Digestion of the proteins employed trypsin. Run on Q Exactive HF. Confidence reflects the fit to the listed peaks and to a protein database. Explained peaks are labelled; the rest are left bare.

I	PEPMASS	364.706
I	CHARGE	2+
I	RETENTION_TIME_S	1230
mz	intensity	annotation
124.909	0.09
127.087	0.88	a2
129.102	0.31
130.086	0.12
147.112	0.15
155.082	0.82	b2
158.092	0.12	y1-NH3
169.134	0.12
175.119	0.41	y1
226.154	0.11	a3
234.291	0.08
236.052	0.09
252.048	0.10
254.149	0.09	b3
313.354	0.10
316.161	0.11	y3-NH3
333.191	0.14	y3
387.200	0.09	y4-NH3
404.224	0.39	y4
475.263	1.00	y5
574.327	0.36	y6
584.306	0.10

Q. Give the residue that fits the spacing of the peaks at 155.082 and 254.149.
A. The peaks are 99.067 apart, matching valine (V) with residue mass 99.068.

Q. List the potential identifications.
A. GPVAAGTR, probability 0.99

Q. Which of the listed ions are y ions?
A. y1, y3, y4, y5 and y6.

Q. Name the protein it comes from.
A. Uncharacterized protein (IFM46972_06607, A0A8H3NXS7, Aspergillus udagawae), residues 118 to 125 (shared; other genes: 6).